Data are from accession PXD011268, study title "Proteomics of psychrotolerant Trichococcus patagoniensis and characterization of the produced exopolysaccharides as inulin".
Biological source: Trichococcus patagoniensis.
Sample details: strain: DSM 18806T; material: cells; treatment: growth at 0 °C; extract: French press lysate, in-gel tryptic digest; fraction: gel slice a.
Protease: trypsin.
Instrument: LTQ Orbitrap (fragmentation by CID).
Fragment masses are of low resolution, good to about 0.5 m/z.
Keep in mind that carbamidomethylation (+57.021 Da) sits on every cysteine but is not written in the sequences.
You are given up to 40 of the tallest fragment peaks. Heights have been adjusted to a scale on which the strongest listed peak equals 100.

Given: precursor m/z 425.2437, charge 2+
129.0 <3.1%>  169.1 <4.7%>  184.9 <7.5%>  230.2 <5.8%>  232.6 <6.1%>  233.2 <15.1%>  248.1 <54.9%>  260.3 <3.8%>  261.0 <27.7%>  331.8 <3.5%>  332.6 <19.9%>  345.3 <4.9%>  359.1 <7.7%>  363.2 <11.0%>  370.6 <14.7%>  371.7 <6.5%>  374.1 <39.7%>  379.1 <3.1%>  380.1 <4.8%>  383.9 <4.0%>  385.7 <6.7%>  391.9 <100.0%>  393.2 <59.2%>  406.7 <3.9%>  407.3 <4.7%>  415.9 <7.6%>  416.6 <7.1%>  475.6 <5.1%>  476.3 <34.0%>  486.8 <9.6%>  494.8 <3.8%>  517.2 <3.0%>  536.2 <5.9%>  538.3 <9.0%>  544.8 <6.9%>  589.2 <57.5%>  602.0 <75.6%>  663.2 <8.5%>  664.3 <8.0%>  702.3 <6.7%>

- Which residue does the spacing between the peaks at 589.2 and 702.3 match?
  Measured gap 113.1 versus residue mass 113.1: a match to leucine or isoleucine (L/I).

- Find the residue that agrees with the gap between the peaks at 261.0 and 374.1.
  Subtraction gives 113.1, which matches the residue mass of leucine or isoleucine (L/I) (113.1).

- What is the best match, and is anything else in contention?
  M[Oxidation]LLIDTK
Confidence in the match: secure, 99%
Other possibilities: nothing close

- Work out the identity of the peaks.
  {"y(2)": 248.1, "y(3)": 363.2, "y(4)": 476.3, "y(5)": 589.2, "y(6)": 702.3, "b(2)": 261.0, "b(3)": 374.1, "b(5)": 602.0, "y(1)-H2O": 129.0, "a(2)": 233.2}

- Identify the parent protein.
  Glutamate synthase (NADH) large subunit (C8U37_10539, A0A2T5IMV9), residues 414 to 420.

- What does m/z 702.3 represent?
  m/z 702.3 corresponds to y(6), i.e. the last 6 residues (LLIDTK), charge 1+.